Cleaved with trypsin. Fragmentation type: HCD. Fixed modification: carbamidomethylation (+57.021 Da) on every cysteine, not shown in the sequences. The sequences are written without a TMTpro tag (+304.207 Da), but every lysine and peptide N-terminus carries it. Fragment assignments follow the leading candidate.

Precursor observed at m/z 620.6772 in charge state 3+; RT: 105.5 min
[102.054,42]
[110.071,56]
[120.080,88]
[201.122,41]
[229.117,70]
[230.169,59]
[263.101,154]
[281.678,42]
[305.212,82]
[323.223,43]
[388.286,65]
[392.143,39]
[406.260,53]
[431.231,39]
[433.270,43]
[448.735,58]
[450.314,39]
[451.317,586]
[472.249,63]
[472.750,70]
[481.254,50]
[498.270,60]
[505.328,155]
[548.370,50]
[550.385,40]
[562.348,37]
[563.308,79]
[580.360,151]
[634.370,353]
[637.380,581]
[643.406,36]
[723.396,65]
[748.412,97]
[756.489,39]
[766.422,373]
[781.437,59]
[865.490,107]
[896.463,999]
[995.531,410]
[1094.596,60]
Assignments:
102.054,E immonium
120.080,F immonium
201.122,int VE-CO
229.117,int VE
263.101,int FD
281.678,y2-H2O^2+
305.212,intact tag
392.143,int EFD
406.260,b1
451.317,y1
505.328,b2
562.348,y2-H2O
580.360,y2
634.370,b3
637.380,y3
748.412,y4-H2O
766.422,y4
781.437,b4
865.490,y5
896.463,b5
995.531,b6
1094.596,b7
Possible sequences: {"TVEFDVVEGEK": 0.99}
Mods: only the fixed ones | Elemental formula: C71[13C]14H136N14[15N]4O27 | Theoretical neutral mass: 1859.0173 Da | Precursor mass error: -4.1 ppm | Matched intensity: 83% | Backbone bonds with an ion: 10 of 10 | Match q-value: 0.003